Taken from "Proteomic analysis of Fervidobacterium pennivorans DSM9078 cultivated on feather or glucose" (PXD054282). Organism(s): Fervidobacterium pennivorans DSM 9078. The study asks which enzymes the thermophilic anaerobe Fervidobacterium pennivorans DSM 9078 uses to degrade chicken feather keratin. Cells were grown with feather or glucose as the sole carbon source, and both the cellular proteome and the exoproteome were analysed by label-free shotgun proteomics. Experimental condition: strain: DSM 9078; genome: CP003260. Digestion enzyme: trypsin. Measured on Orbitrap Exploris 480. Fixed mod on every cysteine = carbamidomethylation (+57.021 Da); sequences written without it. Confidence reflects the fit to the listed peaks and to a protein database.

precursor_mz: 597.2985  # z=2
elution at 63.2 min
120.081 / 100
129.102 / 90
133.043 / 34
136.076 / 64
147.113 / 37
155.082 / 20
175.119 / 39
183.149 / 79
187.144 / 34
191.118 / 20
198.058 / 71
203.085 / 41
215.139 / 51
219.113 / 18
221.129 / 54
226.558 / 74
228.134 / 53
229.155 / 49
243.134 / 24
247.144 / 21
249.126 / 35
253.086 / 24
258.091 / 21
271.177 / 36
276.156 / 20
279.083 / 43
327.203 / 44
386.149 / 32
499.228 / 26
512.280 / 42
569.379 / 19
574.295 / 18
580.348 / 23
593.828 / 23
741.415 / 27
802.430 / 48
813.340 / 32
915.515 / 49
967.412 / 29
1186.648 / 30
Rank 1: MM(+15.99)INEGLLEK (prob. 45%); alternatively M(+15.99)MINEGLLEK (prob. 40%)
Same sequence; the site is what is uncertain.
From protein: Spermidine/putrescine-binding periplasmic protein (Ferpe_1698, H9UE12)
Protein positions: 88-97
Taxon: Fervidobacterium pennivorans
Neutral mass: 1192.582 Da
Fragment ions, assuming the first:
129.10  y1-H2O
915.52  y8
802.43  y7
279.08  b2
147.11  y1
276.16  y2